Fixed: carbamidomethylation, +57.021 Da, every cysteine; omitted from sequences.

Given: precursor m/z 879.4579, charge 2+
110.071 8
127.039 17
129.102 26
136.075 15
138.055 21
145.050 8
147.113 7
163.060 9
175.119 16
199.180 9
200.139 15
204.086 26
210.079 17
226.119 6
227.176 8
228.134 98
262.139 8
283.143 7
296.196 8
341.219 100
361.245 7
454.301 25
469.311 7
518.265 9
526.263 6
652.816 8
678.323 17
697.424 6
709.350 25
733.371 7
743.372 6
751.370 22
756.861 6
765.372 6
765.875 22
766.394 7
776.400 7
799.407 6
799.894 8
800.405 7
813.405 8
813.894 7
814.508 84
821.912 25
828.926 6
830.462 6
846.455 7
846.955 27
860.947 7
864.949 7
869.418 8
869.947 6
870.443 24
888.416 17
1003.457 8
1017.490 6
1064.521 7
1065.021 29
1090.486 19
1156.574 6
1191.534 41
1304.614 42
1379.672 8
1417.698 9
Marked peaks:
- y1+, 147.113
- y2+, 262.139
- y7+, 751.370
- y8+, 888.416
- y9+, 1003.457
- y10+, 1090.486
- y11+, 1191.534
- y12+, 1304.614
- y12++, 652.816
- y13+, 1417.698
- y13++, 709.350
- b2+, 228.134
- b3+, 341.219
- b4+, 454.301
- y1-H2O+, 129.102
- b13-H2O+, 1379.672
- a2+, 200.139
- precursor-H2O++, 870.443
- internal-LI-CO, 199.180
- internal-LI, 227.176
- H immonium, 110.071
Peptide: LNLIITSDHGMTTVDK - 0.99
Mods: none
Chemical formula: C75H128N20O26S
Source protein: Ectonucleotide pyrophosphatase/phosphodiesterase family member 7 (ENPP7, Q6UWV6)
Residues: 239-254
Organism: Homo sapiens
Measured neutral mass: 1756.901 Da
Order taken from the database: L1-N2, G10-V14

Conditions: Material from Homo sapiens was analysed. Digestion enzyme: trypsin. Ion dissociation was performed by HCD.